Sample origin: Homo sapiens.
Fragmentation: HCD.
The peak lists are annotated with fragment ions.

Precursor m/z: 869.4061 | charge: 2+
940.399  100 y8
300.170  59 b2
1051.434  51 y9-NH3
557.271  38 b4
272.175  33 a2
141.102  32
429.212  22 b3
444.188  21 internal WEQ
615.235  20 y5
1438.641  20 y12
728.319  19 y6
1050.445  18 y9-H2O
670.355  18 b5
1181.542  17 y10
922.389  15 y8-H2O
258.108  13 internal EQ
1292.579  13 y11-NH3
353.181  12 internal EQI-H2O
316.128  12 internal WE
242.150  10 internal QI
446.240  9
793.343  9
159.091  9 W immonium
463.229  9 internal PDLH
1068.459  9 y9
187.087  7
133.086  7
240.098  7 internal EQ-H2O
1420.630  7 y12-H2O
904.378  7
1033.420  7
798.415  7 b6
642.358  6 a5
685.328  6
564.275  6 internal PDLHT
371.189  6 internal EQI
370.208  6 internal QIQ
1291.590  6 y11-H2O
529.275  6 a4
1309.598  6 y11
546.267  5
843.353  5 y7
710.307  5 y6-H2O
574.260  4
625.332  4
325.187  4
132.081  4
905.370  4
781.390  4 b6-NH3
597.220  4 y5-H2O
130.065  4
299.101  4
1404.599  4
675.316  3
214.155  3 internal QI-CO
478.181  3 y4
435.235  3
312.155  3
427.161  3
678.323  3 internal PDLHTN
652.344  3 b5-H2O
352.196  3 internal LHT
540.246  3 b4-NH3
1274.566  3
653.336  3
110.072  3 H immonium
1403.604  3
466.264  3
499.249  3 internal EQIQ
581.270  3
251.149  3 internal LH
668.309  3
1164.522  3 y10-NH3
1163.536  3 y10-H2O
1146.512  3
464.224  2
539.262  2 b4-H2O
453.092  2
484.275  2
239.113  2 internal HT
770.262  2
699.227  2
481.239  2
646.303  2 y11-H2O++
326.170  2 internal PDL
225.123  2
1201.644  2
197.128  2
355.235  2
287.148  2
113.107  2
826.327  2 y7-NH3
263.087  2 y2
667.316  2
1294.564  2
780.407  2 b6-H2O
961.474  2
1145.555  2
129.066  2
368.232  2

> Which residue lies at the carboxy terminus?
That is glutamate (E).

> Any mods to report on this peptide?
Nope.

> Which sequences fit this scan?
IWEQIQPDLHTNDE 99%

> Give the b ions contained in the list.
b2, b3, b4, b5 and b6.